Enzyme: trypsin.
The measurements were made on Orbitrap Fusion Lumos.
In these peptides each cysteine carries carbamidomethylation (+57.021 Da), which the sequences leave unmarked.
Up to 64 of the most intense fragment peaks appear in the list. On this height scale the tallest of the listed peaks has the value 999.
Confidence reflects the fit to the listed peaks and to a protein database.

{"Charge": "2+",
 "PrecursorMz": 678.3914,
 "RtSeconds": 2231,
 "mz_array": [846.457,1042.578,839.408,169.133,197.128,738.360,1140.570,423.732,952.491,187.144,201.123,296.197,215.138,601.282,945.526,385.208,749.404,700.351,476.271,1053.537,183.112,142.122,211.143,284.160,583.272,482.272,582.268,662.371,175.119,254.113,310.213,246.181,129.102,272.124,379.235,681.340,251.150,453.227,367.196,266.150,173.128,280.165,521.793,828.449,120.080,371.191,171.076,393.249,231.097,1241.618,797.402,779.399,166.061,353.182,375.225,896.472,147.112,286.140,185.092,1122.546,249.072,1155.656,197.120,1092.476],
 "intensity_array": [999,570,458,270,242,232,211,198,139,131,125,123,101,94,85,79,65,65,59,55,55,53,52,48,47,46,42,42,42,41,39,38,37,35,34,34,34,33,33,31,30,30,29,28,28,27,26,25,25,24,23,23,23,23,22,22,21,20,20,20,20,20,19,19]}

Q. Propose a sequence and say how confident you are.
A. ISLPVPSSVTEVK (99%)

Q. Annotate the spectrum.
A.
mz,ion
846.457,y8
1042.578,y10
169.133,internal PV-CO
197.128,internal PV
423.732,y8²⁺
201.123,b2
296.197,b3-H2O
601.282,internal PSSVTE
945.526,y9
749.404,y7
476.271,y4
183.112,b2-H2O
211.143,internal LP
284.160,internal VPS
662.371,y6
254.113,internal PSS-H2O
310.213,internal LPV
246.181,y2
129.102,y1-H2O
272.124,internal PSS
266.150,internal VPS-H2O
173.128,a2
521.793,y10²⁺
828.449,y8-H2O
371.191,internal VPSS
393.249,b4-H2O
231.097,internal TE
375.225,y3
147.112,y1
185.092,internal PS
1155.656,y11
Another precursor seems to contribute: LTSTITGVEMFR, 2+, precursor 677.86. Ions: y1 175.119, b2 215.138, y3 453.227, y4 582.268, y5 681.340, y6 738.360, y7 839.408, y8 952.491, y9 1053.537, y10 1140.570, y11 1241.618